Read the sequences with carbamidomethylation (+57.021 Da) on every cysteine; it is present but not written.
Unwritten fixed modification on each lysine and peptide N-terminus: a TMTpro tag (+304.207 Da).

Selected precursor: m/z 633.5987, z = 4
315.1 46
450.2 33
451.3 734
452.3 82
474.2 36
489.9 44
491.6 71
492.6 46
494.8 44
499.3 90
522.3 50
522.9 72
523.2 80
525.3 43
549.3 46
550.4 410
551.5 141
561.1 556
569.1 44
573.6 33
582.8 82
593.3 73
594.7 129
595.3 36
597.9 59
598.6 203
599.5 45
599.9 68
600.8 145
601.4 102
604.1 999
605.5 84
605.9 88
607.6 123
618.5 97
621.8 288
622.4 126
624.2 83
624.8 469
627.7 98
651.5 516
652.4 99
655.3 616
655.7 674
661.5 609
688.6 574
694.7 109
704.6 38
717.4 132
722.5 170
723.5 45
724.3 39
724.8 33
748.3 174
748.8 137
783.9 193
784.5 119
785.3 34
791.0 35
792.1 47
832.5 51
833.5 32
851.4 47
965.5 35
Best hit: AIVEDRPDGTHANEATVK
Match probability: 99%
Chemical formula: C96[13C]14H181N27[15N]4O36 | Precursor error: +0.8 ppm | Matched intensity: 52% | Cleavages seen: 11 of 17 | Measured neutral mass: 2530.366 Da | Order taken from the database: A1-E4, P7-D8, G9-H11
Peak assignments: 451.3 y1, 550.4 y2, 651.5 y3, 722.5 y4, 851.4 y5, 965.5 y6, 605.9 y14+++, 717.4 b4, 832.5 b5, 494.8 b6++, 600.8 b8++, 748.3 b11++, 499.3 b11+++, 783.9 b12++, 561.1 b13+++, 604.1 b14+++, 627.7 b15+++, 661.5 b16+++, 694.7 b17+++, 452.3 y1 13C, 551.5 y2 13C, 652.4 y3 13C, 723.5 y4 13C

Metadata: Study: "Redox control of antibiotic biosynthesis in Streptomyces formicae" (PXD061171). The sample is from Streptomyces formicae. Recorded for this sample: material: whole-cell biomass; medium: SFM agar; time: 5 days growth. Enzymatic digestion was performed using trypsin. How were the spectra acquired? On Orbitrap Eclipse, using CID. The fragment scans are low resolution (about ±0.5 m/z).